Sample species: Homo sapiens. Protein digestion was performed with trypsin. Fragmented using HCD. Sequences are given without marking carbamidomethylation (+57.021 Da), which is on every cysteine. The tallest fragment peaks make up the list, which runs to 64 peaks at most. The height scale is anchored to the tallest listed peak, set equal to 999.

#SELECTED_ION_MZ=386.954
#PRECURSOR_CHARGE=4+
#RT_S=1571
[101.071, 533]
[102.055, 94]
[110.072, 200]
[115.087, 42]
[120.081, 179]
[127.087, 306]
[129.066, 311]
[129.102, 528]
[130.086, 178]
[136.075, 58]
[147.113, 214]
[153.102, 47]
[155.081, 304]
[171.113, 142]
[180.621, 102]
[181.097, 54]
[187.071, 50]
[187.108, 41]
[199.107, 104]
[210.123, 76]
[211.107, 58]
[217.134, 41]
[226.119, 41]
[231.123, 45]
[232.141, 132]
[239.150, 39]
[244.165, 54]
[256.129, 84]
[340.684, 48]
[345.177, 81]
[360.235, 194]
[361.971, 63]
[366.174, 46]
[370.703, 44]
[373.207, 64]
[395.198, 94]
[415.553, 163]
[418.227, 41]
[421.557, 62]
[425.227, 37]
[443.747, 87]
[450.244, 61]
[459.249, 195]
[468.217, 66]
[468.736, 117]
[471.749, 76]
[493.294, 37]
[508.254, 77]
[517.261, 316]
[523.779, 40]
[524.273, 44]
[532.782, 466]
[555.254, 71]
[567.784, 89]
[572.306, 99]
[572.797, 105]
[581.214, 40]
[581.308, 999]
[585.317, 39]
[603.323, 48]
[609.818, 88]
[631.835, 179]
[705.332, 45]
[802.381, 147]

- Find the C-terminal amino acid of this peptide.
  Lysine [K].

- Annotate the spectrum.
  m/z 147.113: y1
m/z 360.235: y3
m/z 180.621: y3²⁺
m/z 459.249: y8²⁺
m/z 532.782: y9²⁺
m/z 581.308: y10²⁺
m/z 631.835: y11²⁺
m/z 421.557: y11³⁺
m/z 340.684: y12⁴⁺
m/z 129.066: b2
m/z 129.102: y1-H2O
m/z 130.086: y1-NH3
m/z 450.244: y8-H2O²⁺
m/z 523.779: y9-H2O²⁺
m/z 524.273: y9-NH3²⁺
m/z 572.306: y10-H2O²⁺
m/z 572.797: y10-NH3²⁺
m/z 366.174: b5-H2O
m/z 101.071: a2
m/z 127.087: int GP-CO
m/z 155.081: int GP
m/z 171.113: int PT-CO
m/z 181.097: int PT-H2O
m/z 187.071: int AD
m/z 199.107: int PT
m/z 226.119: int AGP
m/z 256.129: int GPT
m/z 120.081: immonium F

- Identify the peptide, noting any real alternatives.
  GAGPTPFSRQADGRK
ID confidence: 99%